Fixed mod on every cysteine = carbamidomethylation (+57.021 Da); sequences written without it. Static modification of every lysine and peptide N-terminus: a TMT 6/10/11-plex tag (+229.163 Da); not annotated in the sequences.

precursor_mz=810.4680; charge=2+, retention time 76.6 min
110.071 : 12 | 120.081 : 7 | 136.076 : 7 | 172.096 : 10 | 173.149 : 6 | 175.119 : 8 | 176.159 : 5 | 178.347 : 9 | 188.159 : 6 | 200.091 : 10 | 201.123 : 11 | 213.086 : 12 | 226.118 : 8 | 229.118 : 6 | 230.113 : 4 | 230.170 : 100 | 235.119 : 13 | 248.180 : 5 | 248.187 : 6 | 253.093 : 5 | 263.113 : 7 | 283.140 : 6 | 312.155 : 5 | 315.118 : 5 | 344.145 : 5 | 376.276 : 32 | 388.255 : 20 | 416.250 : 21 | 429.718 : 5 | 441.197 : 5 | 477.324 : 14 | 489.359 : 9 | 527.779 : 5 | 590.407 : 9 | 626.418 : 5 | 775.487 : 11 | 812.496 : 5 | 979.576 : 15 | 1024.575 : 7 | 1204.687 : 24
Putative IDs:
1. WPQGFGQLTK 99%
PTMs: only the fixed ones
Formula: C71[13C]8H120N16[15N]2O18
Theoretical neutral mass: 1618.9237 Da
Precursor error: -1.4 ppm
Explained intensity: 52%
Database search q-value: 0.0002
Residues whose order the peaks leave open: P2-Q3, G4-F5, G6-Q7
Peak assignments: imm F at 120.081 | intact tag at 230.170 | internal-PQG at 283.140 | y1 at 376.276 | b1 at 416.250 | y2 at 477.324 | y3 at 590.407 | y5 at 775.487 | y7 at 979.576 | y9 at 1204.687

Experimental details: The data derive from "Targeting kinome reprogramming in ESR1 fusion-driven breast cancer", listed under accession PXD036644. Organisms in this study: Homo sapiens and Mus musculus. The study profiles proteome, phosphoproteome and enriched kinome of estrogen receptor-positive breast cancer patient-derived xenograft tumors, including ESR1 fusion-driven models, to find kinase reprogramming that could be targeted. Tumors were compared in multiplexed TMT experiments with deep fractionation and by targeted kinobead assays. Recorded for this sample: material: patient-derived xenograft tumor; clinical group: ER-positive breast cancer; fraction: 05. The digestion used trypsin. Instrument: LTQ Orbitrap; fragmentation: HCD.